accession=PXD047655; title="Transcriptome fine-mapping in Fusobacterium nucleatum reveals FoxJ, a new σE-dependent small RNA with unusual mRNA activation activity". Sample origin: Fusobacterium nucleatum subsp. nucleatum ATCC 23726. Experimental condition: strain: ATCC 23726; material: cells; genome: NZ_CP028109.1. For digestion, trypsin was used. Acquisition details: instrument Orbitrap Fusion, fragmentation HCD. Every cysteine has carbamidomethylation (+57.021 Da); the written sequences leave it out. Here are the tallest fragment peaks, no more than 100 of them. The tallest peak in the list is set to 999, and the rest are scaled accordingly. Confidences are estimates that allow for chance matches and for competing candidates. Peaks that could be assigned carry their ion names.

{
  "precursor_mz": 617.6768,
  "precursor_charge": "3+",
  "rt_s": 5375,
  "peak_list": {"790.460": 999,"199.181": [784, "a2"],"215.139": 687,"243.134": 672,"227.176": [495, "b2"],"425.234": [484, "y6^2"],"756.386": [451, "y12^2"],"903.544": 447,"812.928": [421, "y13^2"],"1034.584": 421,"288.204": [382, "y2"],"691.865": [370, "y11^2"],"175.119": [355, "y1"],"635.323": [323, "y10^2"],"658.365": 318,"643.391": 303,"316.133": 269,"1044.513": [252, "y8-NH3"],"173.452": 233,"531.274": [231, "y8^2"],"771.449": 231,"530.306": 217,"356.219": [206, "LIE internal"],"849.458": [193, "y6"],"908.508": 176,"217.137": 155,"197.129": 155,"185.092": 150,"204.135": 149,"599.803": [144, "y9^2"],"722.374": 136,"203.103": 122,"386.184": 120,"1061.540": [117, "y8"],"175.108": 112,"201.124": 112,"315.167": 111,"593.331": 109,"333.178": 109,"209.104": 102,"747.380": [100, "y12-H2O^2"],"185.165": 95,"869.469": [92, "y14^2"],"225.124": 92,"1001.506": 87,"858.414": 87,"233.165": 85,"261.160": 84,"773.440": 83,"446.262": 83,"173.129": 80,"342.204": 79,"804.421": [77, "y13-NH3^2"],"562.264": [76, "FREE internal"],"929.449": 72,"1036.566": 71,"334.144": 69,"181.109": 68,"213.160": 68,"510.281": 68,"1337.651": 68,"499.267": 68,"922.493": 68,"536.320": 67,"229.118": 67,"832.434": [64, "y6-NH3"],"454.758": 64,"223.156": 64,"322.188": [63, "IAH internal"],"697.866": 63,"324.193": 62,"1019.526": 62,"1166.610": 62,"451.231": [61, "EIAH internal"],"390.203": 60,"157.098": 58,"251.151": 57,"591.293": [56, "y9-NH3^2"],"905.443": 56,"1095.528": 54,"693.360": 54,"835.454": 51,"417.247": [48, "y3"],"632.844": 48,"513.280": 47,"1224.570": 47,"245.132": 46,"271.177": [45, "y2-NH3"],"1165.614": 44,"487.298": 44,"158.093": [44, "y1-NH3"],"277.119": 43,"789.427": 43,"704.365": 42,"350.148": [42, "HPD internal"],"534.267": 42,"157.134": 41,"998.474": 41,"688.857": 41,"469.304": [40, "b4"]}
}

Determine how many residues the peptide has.
Its length is 15 residues.

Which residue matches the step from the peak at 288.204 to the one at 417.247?
That is a gap of 129.043, so it matches glutamate (E) (residue mass 129.043).

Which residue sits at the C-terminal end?
R = arginine.

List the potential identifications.
1) LLIEIAHPDFREELR (confident)
Probable co-eluting peptide: ELVLEVEQHLGNNVVR/3 at m/z 616.67, with b2 243.134, b3 342.204, y4 487.298, y6 658.365, y7 771.449, y8 908.508, y9 1036.566, y10 1165.614